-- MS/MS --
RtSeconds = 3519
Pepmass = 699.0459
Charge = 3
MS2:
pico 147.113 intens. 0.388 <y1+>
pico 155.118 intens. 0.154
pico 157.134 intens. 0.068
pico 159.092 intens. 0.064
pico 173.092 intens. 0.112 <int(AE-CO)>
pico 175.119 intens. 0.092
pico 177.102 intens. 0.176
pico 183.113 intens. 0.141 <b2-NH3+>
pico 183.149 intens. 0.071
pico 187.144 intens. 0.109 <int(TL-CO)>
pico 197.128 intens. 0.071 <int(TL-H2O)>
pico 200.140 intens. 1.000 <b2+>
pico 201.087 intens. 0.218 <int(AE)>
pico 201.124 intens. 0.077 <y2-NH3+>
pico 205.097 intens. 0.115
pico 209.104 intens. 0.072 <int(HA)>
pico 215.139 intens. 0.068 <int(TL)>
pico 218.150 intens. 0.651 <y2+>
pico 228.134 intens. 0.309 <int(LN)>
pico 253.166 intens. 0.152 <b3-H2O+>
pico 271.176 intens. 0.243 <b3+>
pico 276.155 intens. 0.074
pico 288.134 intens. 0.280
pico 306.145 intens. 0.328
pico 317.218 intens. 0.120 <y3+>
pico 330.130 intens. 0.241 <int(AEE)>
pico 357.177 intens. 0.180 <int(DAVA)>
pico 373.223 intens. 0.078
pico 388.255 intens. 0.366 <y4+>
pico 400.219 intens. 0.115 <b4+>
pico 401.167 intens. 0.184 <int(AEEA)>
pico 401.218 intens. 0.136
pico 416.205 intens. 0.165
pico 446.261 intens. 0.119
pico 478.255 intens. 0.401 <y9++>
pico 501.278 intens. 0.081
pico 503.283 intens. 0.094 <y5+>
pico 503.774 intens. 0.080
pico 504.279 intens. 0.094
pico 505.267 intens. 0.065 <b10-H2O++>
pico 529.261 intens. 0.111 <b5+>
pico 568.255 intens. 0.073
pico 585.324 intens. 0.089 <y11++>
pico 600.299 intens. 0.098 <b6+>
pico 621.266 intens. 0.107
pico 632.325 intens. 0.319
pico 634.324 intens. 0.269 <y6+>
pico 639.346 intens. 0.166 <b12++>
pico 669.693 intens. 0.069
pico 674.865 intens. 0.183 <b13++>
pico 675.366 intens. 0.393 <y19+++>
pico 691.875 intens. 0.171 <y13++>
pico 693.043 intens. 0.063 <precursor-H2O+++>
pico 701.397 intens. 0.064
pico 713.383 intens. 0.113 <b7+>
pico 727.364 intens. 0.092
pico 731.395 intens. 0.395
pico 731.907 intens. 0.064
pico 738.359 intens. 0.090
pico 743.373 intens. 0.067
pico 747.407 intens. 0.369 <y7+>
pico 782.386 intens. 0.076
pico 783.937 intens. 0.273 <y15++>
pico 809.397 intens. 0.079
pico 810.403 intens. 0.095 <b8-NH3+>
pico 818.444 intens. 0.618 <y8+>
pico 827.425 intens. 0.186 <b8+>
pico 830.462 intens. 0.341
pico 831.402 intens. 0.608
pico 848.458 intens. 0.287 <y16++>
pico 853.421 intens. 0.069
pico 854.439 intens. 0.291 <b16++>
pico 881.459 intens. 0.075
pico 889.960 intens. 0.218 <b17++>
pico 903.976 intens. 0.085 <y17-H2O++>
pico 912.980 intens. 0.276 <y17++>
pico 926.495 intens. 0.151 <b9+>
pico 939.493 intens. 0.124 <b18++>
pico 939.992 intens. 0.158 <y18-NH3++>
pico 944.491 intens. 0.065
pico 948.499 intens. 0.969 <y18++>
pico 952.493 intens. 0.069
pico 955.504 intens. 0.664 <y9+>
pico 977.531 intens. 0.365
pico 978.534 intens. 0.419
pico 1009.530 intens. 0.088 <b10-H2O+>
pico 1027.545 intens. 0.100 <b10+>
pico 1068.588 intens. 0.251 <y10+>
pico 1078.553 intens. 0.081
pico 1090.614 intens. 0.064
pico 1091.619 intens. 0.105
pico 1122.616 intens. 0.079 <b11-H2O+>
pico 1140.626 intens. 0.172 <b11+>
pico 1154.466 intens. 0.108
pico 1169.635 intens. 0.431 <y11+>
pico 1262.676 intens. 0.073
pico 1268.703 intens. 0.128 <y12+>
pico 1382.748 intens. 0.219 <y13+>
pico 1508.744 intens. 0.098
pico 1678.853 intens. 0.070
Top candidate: AKAEEALNVTLHAIMDAVAK
Est. probability: 0.99
Formula: C91H155N25O29S | Theoretical neutral mass: 2094.1143 Da | Precursor error: +0.7 ppm | Matched intensity: 68% | Backbone bonds with an ion: 19 of 19 | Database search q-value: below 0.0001
Likely interfering peptide: GFTLFVVGEGIEK (2+), giving 205.097 = b2+ | 276.155 = y2+ | 306.145 = b3+ | 446.261 = y4+ | 632.325 = y6+ | 731.395 = y7+ | 830.462 = y8+ | 977.531 = y9+ | 1090.614 = y10+

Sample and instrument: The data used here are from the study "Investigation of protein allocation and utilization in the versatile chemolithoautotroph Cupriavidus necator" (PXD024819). Sample organism: Cupriavidus necator H16. Digestion enzyme: trypsin. Which instrument and fragmentation? Q Exactive HF and HCD.